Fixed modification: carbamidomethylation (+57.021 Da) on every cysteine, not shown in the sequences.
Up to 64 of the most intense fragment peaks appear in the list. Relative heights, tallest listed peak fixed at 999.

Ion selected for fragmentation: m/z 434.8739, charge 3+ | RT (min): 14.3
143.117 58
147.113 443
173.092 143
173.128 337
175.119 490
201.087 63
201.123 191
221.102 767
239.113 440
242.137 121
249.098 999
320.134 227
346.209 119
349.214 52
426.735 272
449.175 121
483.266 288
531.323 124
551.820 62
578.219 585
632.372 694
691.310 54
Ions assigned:
mz,ion
147.113,y1
173.092,AE-CO internal
201.087,AE internal
221.102,a2
242.137,y4(2+)
249.098,b2
320.134,b3
346.209,y3
449.175,b4
483.266,y4
578.219,b5
Matches:
1. (-17.03)-QHAEELEHAQK - 0.99
Chemical formula: C55H83N17O20 | Calculated mass: 1301.6000 Da | Backbone bonds with an ion: 7 of 10 | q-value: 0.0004 | Measured neutral mass: 1301.600 Da | Order not shown by the fragments: Q1-H2, L6-E7, A9-Q10

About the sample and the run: Ancient dental calculus from individuals of the western Eurasian steppe, from the Eneolithic to the Late Bronze Age, was analysed by shotgun palaeoproteomics. The aim was to detect dietary milk proteins and their animal source, and to test whether dairying began at the start of the Early Bronze Age. Each run is one individual's calculus extract. Sample conditions: organism: Homo sapiens; material: dental calculus (ancient). The protein sample was treated with trypsin for digestion. MS/MS acquired on Q Exactive HF.